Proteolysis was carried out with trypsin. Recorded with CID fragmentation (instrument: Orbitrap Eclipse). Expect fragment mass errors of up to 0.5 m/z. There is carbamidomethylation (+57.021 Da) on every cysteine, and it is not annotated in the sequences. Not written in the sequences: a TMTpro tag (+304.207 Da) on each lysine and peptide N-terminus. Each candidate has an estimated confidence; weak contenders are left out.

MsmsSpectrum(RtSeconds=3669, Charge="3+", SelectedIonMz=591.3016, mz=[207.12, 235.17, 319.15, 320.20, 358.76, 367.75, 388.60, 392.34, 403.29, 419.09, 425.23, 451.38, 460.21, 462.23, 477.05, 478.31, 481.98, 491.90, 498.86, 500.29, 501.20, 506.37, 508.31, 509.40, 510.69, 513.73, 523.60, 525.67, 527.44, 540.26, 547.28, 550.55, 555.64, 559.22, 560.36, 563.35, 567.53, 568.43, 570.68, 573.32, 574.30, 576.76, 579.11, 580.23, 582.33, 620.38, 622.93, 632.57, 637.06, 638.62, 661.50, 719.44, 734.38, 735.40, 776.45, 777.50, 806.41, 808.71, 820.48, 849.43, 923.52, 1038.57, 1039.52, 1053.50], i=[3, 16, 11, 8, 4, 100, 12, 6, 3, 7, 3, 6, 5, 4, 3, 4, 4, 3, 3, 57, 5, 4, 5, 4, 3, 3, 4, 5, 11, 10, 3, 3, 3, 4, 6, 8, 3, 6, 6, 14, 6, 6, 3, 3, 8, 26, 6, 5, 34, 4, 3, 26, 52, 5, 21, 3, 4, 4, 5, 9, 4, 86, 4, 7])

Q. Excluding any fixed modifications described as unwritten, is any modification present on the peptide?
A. None.

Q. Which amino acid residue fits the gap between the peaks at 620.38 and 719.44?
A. Gap of 99.06 observed, consistent with residue mass 99.07 for valine (V).

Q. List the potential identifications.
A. {"SPMVGFDPHPPMR": "85%", "SPMVGFDPPPHMR": "15%"}

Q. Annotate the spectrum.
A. y(5)++ = 319.15; y(6)++ = 367.75; b(1) = 392.34; y(3) = 403.29; y(7)++ = 425.23; b(6)++ = 462.23; y(8)++ = 498.86; y(4) = 500.29; y(4) M+1 = 501.20; y(9)++ = 527.44; y(10)++ = 576.76; b(3) = 620.38; b(9)++ = 637.06; b(4) = 719.44; y(6) = 734.38; y(6) M+1 = 735.40; b(5) = 776.45; b(5) M+1 = 777.50; y(7) = 849.43; b(6) = 923.52; b(7) = 1038.57; b(7) M+1 = 1039.52; y(9) = 1053.50